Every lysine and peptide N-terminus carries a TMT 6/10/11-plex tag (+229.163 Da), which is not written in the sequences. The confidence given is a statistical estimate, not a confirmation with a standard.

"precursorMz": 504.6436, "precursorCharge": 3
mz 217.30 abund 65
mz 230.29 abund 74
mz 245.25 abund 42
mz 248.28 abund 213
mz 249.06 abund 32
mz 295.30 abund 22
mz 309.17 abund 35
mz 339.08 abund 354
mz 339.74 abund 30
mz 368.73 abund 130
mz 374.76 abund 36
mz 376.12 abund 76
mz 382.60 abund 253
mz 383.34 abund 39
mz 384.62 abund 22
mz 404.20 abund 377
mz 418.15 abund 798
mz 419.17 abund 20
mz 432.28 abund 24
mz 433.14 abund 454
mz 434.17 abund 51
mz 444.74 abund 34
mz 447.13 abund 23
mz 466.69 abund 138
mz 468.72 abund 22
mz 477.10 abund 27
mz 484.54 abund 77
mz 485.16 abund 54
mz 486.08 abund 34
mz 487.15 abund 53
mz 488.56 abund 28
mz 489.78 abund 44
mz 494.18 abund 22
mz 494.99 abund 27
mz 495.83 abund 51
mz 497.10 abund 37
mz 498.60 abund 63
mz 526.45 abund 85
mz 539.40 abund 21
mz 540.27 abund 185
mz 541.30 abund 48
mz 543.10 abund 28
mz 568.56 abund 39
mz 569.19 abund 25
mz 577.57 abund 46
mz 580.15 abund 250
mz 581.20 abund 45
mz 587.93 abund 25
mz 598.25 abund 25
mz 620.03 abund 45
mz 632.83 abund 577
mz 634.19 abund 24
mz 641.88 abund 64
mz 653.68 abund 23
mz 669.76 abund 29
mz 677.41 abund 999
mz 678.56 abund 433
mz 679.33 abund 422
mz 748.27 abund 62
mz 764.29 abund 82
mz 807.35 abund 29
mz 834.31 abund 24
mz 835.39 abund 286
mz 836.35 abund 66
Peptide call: M[+15.9949]KTPFGK
Assignment confidence: 70%
Explained peaks: 677.41 is y4; 418.15 is b3++; 433.14 is y2; 678.56 is y4 M+1; 339.08 is y4++; 835.39 is b3; 580.15 is y3; 540.27 is b5++; 466.69 is b4++; 376.12 is y1; 836.35 is b3 M+1; 434.17 is y2 M+1; 581.20 is y3 M+1; 807.35 is a3

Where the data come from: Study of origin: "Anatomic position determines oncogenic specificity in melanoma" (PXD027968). Sample organism: Homo sapiens. The sample: strain: WM3918; material: melanoma cells; genotype: CRKL overexpression; extract: anti-V5 immunoprecipitation; multiplexed groups: V5-tagged CRKL bait (6 replicates) and untagged CRKL control (5 replicates). The sample was digested using trypsin. The peptide ions were fragmented by CID; the mass spectrometer was Orbitrap Fusion Lumos. Fragment masses are of low resolution, good to about 0.5 m/z.